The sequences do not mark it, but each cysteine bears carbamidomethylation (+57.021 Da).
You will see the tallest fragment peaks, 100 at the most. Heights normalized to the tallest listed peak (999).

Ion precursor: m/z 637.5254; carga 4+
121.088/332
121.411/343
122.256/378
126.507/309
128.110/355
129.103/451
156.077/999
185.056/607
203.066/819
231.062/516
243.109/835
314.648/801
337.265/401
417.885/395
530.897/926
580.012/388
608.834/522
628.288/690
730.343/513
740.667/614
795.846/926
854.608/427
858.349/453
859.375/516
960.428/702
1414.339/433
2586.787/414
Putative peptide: DDPMQRDVPSESTETEEKTESH 90%
Modifications: none
Formula: C101H159N29O46S
Share of listed intensity explained: 59%
Bonds covered: 9 of 21
Protein's organism: Trichoplusia ni
Labelled peaks: 156.077 y1+ | 243.109 y2+ | 730.343 y6+ | 859.375 y7+ | 960.428 y8+ | 795.846 y14++ | 530.897 y14+++ | 740.667 y19+++ | 580.012 y20++++ | 231.062 b2+ | 858.349 b7+ | 203.066 a2+ | 628.288 int. PMQRD

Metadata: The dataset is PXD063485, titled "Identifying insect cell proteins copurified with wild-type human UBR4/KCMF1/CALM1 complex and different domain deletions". organism=Trichoplusia ni. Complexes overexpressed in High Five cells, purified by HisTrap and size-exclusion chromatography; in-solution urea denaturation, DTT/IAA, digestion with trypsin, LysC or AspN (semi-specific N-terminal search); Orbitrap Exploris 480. Conditions of this sample: strain: High Five cells; material: purified recombinant human UBR4/KCMF1/CALM1 complex with copurified insect proteins; extract: HisTrap affinity and size-exclusion purification. Digested with Asp-N. Data were collected with HCD fragmentation on Orbitrap Exploris 480.